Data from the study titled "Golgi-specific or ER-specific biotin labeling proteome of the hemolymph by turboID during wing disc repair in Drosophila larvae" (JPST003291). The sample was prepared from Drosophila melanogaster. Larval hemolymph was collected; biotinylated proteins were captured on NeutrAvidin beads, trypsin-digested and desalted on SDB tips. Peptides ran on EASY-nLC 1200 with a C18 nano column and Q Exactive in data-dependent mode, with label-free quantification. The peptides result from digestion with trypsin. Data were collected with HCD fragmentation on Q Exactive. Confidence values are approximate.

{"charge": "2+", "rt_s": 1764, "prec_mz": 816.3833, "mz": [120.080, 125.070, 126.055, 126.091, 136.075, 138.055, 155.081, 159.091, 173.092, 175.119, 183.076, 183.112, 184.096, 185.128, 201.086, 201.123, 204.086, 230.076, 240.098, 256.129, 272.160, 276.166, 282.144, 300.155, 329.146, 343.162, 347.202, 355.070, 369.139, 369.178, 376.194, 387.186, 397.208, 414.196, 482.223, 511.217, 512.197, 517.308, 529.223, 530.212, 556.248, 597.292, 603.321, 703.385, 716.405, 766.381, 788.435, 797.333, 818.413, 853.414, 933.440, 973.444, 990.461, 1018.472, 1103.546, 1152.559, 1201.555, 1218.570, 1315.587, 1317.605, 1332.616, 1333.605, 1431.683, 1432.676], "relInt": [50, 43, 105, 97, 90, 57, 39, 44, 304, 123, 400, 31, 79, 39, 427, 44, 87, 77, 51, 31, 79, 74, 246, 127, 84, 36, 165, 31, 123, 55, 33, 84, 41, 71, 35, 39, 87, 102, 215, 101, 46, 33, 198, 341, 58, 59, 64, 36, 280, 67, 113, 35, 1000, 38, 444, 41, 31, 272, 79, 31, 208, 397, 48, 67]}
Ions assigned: none
Sequence: unknown